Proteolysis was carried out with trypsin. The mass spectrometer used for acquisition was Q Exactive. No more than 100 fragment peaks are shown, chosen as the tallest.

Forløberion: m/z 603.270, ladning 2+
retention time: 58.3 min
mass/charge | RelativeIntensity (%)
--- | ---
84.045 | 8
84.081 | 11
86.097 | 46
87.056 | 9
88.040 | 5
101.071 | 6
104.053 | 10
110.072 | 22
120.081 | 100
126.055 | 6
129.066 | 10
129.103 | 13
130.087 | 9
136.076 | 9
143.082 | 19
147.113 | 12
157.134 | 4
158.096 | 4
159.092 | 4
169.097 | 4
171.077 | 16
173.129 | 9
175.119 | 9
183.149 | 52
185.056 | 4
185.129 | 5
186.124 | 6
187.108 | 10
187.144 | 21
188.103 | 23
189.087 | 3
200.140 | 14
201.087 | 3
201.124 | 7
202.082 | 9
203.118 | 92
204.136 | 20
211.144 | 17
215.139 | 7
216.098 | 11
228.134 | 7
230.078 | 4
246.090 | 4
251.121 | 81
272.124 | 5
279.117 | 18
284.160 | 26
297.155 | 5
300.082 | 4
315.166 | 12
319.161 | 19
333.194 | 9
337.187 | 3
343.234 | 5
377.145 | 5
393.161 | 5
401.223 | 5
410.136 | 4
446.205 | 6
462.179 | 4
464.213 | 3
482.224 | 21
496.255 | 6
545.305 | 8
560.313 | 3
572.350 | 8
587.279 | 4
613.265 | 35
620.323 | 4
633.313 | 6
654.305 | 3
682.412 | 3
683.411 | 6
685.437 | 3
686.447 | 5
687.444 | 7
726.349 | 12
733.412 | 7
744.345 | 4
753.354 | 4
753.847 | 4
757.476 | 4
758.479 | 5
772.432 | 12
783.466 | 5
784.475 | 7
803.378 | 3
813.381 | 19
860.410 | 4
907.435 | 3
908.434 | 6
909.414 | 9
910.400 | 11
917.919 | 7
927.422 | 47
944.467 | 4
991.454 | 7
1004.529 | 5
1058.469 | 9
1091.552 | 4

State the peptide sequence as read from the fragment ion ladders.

Precursor m/z 603.270 at 2+ works out to 1204.525 Da neutral mass.

For the y series, read from the C-terminus and start from water plus a proton (19.018):
y1 147.113: +128.095 = K
y2 204.136: +57.023 = G
y3 319.161: +115.025 = D
y4 482.224: +163.063 = Y
y5 613.265: +131.041 = M
y6 726.349: +113.084 = L/I
y7 813.381: +87.032 = S
y8 927.422: +114.041 = N
y9 1058.469: +131.047 = M
What is left from the last y ion to MH+: 147.06 = F

From the N-terminus, the b series, with one proton (1.007) as its origin:
b2 279.117: +278.110 = possibly D + Y, or F + M
b3 393.161: +114.044 = N

This spectrum was matched to FMNSIMYDGK, which has a computed mass of 1204.526 Da. These steps cannot tell L from I.

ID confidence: almost certain, 99%
Fragment matches: immonium K-NH3 (84.08) | immonium L/I (86.10) | immonium N (87.06) | immonium D (88.04) | immonium M (104.05) | immonium F (120.08) | y1-H2O (129.10) | y1-NH3 (130.09) | immonium Y (136.08) | y1 (147.11) | int SI-CO (173.13) | y2-H2O (186.12) | y2-NH3 (187.11) | int SI (201.12) | int NS (202.08) | y2 (204.14) | int MN (246.09) | a2 (251.12) | b2 (279.12) | int NSI-H2O (297.16) | int NSI (315.17) | y3 (319.16) | b3 (393.16) | int MYD (410.14) | int MNSI (446.21) | b4-H2O (462.18) | y8²⁺ (464.21) | y4 (482.22) | y5 (613.27) | y6 (726.35) | y7 (813.38) | y8-H2O (909.41) | y8-NH3 (910.40) | y8 (927.42) | y9 (1058.47)